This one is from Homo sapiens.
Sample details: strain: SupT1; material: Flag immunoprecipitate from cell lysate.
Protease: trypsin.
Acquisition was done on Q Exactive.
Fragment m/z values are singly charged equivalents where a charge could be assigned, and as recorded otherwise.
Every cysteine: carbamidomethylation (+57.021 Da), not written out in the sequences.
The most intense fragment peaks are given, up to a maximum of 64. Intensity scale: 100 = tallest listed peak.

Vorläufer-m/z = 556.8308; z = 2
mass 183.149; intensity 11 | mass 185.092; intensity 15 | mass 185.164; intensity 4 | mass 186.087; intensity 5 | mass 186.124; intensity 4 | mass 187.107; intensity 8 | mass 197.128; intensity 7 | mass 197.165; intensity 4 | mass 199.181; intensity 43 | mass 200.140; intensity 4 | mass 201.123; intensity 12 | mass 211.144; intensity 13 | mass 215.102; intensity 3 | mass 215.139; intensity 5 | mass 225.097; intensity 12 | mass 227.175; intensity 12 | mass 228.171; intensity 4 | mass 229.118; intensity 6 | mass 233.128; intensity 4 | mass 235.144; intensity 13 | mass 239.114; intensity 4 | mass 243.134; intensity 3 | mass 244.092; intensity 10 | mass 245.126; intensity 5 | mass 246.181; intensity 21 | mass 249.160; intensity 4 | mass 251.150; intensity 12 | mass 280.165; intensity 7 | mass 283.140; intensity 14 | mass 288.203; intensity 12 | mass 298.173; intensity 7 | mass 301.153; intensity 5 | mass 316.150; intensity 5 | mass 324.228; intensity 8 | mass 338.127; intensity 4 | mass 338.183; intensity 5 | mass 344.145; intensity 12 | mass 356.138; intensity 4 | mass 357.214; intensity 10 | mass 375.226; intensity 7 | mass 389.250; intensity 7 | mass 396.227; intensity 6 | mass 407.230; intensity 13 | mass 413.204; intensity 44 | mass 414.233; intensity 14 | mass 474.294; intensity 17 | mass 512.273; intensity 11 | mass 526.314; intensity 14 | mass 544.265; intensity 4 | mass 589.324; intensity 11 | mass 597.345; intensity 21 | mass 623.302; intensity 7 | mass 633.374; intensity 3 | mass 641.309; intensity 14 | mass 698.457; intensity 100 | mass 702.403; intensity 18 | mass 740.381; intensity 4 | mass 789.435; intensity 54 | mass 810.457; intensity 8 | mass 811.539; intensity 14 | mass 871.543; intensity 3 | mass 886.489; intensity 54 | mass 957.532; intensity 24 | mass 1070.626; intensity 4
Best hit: ILPSLDVEVK
How sure: near certain
Could also be: none found
Molecular formula: C51H89N11O16
Theoretical neutral mass: 1111.6489 Da
Precursor error: -1.6 ppm
Backbone bonds with an ion: 7 of 9
Protein: Protein THEMIS (THEMIS, Q8N1K5)
Protein positions: 244-253
Species: Homo sapiens
Measured neutral mass: 1111.647 Da
Residues the ladder does not order: V9-K10
Ion assignments: a2 199.181; b2 227.175; y2-H2O 228.171; y2 246.181; internal SLD 316.150; b3 324.228; internal DVE 344.145; y3-H2O 357.214; y3 375.226; internal PSLD 413.204; y4 474.294; internal PSLDV 512.273; y5 589.324; y6 702.403; y7 789.435; y8 886.489